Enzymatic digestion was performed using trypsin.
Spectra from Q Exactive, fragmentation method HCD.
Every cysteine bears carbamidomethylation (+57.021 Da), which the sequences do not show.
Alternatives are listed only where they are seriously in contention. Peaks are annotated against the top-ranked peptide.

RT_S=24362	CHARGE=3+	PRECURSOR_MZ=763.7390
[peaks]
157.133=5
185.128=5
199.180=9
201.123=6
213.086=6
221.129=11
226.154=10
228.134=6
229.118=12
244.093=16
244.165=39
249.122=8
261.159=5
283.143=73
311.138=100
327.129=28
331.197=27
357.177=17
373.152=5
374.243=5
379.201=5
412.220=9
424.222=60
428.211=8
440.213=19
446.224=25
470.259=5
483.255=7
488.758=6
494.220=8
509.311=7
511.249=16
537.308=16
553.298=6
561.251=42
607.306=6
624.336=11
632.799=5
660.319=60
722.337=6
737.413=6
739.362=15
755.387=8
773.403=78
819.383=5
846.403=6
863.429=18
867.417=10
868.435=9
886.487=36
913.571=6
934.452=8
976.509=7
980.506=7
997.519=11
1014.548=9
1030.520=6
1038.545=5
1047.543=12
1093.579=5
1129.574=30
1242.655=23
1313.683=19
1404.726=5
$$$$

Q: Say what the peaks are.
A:
- 157.133: int. LA-CO
- 185.128: int. LA
- 201.123: int. LD-CO
- 213.086: int. PD
- 226.154: y2-H2O
- 228.134: int. NL
- 229.118: int. LD
- 244.093: int. DQ
- 244.165: y2
- 261.159: int. FI
- 283.143: a2
- 311.138: b2
- 327.129: int. PDN
- 331.197: y3
- 357.177: int. LDQ
- 374.243: int. FIL
- 424.222: b3
- 428.211: y4-H2O
- 440.213: int. LPDN
- 446.224: y4
- 470.259: int. LDQL
- 509.311: a4
- 511.249: int. PDNLA
- 537.308: b4
- 561.251: y5
- 624.336: int. PDNLAL
- 660.319: y6
- 755.387: y7-H2O
- 773.403: y7
- 846.403: b7-NH3
- 863.429: b7
- 868.435: y16-NH3++
- 886.487: y8
- 976.509: b8
- 997.519: y9-NH3
- 1014.548: y9
- 1030.520: b9-NH3
- 1047.543: b9
- 1129.574: y10
- 1242.655: y11
- 1313.683: y12

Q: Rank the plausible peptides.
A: YFILPDNLALDQLLVDDSPK
Certainty: 99%

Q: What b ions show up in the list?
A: b2, b3, b4, b7, b8 and b9.

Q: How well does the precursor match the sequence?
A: The error is +0.5 ppm relative to the theoretical m/z of 763.7386.

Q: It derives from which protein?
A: Small nuclear ribonucleoprotein Sm D1 (TRIADDRAFT_55621, B3RVE2, Trichoplax adhaerens), residues 67 to 86.